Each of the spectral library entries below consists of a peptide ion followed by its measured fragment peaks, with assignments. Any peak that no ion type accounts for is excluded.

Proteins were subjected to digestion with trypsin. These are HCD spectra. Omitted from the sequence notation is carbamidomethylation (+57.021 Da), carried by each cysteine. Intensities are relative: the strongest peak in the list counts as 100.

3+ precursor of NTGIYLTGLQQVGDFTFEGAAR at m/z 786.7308
143.118[3] "internal GI-CO"
171.113[3] "internal GI"
175.119[12] "y1"
188.103[8] "a2"
197.128[3] "internal LT-H2O"
198.087[6] "b2-H2O"
199.071[6] "b2-NH3"
215.139[3] "internal LT"
216.098[39] "b2"
249.161[4] "internal IY-CO"
254.150[3] "internal TGI-H2O"
255.109[6] "b3-H2O"
257.125[9] "internal QQ"
272.125[3] "internal VGD"
272.162[8] "internal TGI"
273.120[24] "b3"
277.155[3] "internal IY"
299.172[6] "internal GLQ"
334.178[3] "internal GIY"
358.209[8] "a4"
374.215[33] "y4"
386.205[12] "b4"
400.222[6] "internal TGLQ"
435.224[3] "internal TGIY"
503.260[19] "y5"
549.270[3] "b5"
644.339[3] "b6-H2O"
645.332[8] "b6-NH3"
650.327[38] "y6"
662.352[6] "b6"
746.377[6] "b7-NH3"
751.373[38] "y7"
802.414[7] "b8-H2O"
803.404[7] "b8-NH3"
820.419[7] "b8"
898.445[37] "y8"
915.496[7] "b9-H2O"
916.485[8] "b9-NH3"
1013.463[16] "y9"
1052.486[9] "y10-H2O"
1061.558[6] "b10"
1070.491[100] "y10"
1169.559[35] "y11"
1279.614[3] "y12-H2O"
1280.607[8] "y12-NH3"
1297.622[11] "y12"
Reliability: 99%